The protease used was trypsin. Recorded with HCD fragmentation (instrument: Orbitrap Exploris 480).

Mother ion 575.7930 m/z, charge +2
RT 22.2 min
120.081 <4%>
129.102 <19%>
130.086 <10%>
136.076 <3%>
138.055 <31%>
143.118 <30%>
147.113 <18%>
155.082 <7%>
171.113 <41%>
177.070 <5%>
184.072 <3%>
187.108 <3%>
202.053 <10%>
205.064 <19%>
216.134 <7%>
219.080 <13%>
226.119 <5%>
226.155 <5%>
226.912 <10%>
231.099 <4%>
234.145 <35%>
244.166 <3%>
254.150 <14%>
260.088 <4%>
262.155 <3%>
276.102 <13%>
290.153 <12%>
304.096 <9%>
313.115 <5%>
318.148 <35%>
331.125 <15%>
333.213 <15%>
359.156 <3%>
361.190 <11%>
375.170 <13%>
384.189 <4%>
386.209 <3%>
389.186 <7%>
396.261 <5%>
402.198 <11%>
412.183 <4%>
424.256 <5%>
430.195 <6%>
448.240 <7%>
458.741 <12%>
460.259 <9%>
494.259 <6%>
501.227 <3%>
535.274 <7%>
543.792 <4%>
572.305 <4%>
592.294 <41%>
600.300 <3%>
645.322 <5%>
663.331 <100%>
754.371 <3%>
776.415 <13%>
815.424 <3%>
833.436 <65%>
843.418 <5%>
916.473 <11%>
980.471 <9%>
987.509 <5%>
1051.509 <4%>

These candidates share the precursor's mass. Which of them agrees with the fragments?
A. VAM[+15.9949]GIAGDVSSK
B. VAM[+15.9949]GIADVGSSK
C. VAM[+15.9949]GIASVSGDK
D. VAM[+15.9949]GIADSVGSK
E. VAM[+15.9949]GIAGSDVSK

Option E: VAM[+15.9949]GIAGSDVSK. Ion types: b and y; matched: 12 for A, 11 for B, 10 for C, 11 for D and 14 for E.

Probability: 0.99
Annotation:
  147.113 y1
  234.145 y2
  333.213 y3
  448.240 y4
  535.274 y5
  592.294 y6
  663.331 y7
  776.415 y8
  833.436 y9
  980.471 y10
  1051.509 y11
  171.113 b2
  318.148 b3
  375.170 b4
  129.102 y1-H2O
  130.086 y1-NH3
  216.134 y2-H2O
  645.322 y7-H2O
  815.424 y9-H2O
  916.473 y10-CH4SO
  987.509 y11-CH4SO
  254.150 b3-CH4SO
  424.256 b5-CH4SO
  754.371 b9-CH4SO
  143.118 a2
  290.153 a3
  543.792 parent-CH4SO^2
  177.070 int. M[+15.9949]G-CO
  187.108 int. VS
  205.064 int. M[+15.9949]G
  219.080 int. AM[+15.9949]
  260.088 int. GSD
  276.102 int. AM[+15.9949]G
  331.125 int. AGSD
  359.156 int. GSDV
  389.186 int. AM[+15.9949]GI